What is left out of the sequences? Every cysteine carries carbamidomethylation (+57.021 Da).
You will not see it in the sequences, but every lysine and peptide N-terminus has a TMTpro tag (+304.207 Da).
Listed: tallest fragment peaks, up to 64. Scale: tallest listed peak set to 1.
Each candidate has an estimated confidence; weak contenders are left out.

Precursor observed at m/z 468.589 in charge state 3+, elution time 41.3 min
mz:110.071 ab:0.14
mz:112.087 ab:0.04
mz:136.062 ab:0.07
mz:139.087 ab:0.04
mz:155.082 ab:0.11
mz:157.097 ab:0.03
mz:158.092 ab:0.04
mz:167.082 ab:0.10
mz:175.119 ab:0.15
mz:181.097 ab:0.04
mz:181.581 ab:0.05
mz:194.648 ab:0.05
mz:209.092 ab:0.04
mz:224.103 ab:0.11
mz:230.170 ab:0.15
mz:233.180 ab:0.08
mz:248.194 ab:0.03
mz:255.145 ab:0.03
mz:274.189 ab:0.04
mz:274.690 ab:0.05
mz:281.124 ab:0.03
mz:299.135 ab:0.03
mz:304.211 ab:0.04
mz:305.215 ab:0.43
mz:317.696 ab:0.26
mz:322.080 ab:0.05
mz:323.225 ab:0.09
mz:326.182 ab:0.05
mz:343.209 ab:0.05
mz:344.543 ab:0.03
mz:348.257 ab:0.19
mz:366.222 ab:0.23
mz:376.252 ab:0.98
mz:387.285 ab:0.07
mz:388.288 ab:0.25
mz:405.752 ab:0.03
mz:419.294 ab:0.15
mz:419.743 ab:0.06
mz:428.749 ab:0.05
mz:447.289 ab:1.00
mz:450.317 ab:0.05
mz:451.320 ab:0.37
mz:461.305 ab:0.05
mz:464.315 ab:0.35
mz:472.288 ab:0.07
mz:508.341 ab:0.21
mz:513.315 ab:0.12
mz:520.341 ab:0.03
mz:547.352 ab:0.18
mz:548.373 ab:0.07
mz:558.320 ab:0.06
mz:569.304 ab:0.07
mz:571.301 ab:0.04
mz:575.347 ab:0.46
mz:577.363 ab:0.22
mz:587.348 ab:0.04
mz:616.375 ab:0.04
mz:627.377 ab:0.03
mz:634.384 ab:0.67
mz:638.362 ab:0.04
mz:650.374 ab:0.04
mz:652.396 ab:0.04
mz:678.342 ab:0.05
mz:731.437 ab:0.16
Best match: AAQPGS[+79.9663]GK (almost certain, 99%)
PTMs: phosphorylation on S6; Elemental formula: C45[13C]14H101N12[15N]4O20P; Theoretical neutral mass: 1402.7467 Da; Bonds covered: 5 of 7; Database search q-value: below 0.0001; Protein: Lupus La protein (SSB, P05455); Protein positions: 345-352; Organism: Homo sapiens; Measured neutral mass: 1402.745 Da; Residues the ladder does not order: P4-S6
Annotated peaks: 447.289: b2, 376.252: b1, 634.384: y4-H3PO4, 575.347: b3, 305.215: tag ion, 451.320: y1, 317.696: y4-H3PO4 2+, 366.222: y5-H3PO4 2+, 577.363: y3-H3PO4, 508.341: y2, 348.257: a1, 547.352: a3, 731.437: y5-H3PO4, 419.294: a2, 155.082: internal PG, 558.320: b3-NH3, 322.080: internal PGS[+79.9663]

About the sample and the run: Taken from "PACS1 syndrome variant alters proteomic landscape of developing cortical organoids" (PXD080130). This one is from Homo sapiens. Recorded for this sample: material: cortical organoids. The digesting enzyme was trypsin. The instrument was Orbitrap Fusion Lumos, and the fragmentation method was HCD.